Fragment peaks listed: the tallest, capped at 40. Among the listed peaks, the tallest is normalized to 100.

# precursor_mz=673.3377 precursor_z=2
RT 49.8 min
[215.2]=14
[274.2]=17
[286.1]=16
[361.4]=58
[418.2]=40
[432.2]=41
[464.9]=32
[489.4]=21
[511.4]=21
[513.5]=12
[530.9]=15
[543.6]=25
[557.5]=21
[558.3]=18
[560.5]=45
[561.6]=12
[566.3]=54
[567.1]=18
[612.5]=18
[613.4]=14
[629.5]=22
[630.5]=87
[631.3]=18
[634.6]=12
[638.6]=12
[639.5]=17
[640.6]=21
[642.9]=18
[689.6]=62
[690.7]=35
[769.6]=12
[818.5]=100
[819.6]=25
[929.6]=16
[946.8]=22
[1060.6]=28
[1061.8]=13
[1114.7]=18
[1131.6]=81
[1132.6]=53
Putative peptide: TIANQEEQASVR
Conf.: 99%
Other possibilities: nothing close
Modifications: none | Monoisotopic mass: 1344.6634 Da | Neutral mass: 1344.661 Da | Residues whose order the peaks leave open: T1-I2, V11-R12
Fragment assignments: {"215.2": "b2", "274.2": "y2", "286.1": "b3", "361.4": "y3", "432.2": "y4", "511.4": "b5-NH3", "530.9": "y9^2", "560.5": "y5", "561.6": "y5 13C", "566.3": "y10^2", "629.5": "a6", "639.5": "b6-H2O", "640.6": "b6-NH3", "689.6": "y6", "690.7": "y6 13C", "818.5": "y7", "819.6": "y7 13C", "929.6": "y8-NH3", "946.8": "y8", "1060.6": "y9", "1114.7": "y10-NH3", "1131.6": "y10", "1132.6": "y10 13C"}

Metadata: The study's record names Triticum aestivum and [Pennisetum] glaucum subsp. monodii. Experimental condition: extract: total protein, SDS-PAGE pre-fractionated, in-gel tryptic digest. Cleaved with trypsin. Peptides were fragmented with CID and the spectra were recorded on LTQ Orbitrap Elite. Fragments were measured at unit resolution, so match them within 0.5 m/z.